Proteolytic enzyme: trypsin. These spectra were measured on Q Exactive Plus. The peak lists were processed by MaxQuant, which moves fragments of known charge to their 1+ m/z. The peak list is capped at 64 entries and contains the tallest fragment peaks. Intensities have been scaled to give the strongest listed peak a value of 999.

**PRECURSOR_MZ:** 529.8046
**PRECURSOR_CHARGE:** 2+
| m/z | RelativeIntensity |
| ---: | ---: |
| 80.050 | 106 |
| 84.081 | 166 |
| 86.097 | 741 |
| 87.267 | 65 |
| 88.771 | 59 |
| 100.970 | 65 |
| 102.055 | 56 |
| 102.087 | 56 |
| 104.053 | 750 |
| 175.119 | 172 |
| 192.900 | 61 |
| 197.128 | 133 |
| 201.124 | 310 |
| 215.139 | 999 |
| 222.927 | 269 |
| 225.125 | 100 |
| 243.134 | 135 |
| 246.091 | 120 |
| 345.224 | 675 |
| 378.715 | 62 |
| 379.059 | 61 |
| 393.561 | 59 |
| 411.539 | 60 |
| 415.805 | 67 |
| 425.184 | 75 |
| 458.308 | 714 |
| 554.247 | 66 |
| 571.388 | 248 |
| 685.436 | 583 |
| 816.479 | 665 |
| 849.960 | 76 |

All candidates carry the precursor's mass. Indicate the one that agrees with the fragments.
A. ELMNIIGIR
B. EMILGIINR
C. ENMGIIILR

A. Match counts for b and y ions: 7 for A, 2 for B and 1 for C.

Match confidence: 99%
Labelled peaks: 175.119 -> y(1); 345.224 -> y(3); 458.308 -> y(4); 571.388 -> y(5); 685.436 -> y(6); 816.479 -> y(7); 243.134 -> b(2); 225.125 -> b(2)-H2O; 102.055 -> a(1); 215.139 -> a(2); 246.091 -> int(MN); 86.097 -> L/I immonium; 104.053 -> M immonium